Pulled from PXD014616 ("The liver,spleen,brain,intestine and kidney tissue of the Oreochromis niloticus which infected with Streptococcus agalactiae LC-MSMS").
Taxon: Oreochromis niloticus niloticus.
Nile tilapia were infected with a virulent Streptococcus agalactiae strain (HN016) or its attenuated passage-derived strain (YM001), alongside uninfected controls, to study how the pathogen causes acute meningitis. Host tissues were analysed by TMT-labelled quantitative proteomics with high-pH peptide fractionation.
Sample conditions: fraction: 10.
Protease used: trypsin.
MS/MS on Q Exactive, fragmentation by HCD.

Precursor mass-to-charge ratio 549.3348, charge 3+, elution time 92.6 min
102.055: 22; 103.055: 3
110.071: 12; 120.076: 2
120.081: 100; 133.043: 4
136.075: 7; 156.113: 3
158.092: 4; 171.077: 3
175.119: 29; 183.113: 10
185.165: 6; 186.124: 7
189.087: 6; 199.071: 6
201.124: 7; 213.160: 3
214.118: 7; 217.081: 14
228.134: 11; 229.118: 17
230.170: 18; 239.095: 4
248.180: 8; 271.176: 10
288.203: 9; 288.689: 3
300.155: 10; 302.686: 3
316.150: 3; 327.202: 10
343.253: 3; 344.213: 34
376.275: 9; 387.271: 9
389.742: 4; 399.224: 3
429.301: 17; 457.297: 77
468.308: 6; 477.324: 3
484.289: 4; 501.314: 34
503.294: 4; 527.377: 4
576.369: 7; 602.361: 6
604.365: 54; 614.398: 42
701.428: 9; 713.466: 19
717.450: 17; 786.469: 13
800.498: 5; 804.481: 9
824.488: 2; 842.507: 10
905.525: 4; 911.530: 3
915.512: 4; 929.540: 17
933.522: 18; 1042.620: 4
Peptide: [TMT6plex]-NLFLSEVLNVIR, probability 99%
PTMs: a TMT 6/10/11-plex tag on the N-terminus | Elemental formula: C73[13C]4H129N18[15N]O20 | Calculated mass: 1644.9766 Da | Bond coverage: 11 of 11 | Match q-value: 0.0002 | Source protein: 4-aminobutyrate aminotransferase, mitochondrial (ABAT, I3K3X9) | Residues: 453-464 | Species: Oreochromis niloticus | Neutral mass: 1644.983 Da | Order not fixed by the main ion series: none
Peak identities:
175.119 → y1
288.203 → y2
387.271 → y3
501.314 → y4
614.398 → y5
713.466 → y6
842.507 → y7
929.540 → y8
1042.620 → y9
344.213 → b1
457.297 → b2
604.365 → b3
717.450 → b4
804.481 → b5
933.522 → b6
158.092 → y1-NH3
271.176 → y2-NH3
484.289 → y4-NH3
911.530 → y8-H2O
786.469 → b5-H2O
915.512 → b6-H2O
429.301 → a2
576.369 → a3
905.525 → a6
183.113 → internal LS-H2O
185.165 → internal VL-CO
186.124 → internal NV-CO
189.087 → internal SE-CO
199.071 → internal SE-H2O
201.124 → internal LS
213.160 → internal VL
214.118 → internal NV
217.081 → internal SE
228.134 → internal LN
229.118 → internal EV
316.150 → internal SEV
327.202 → internal VLN
102.055 → E immonium
120.081 → F immonium
230.170 → whole tag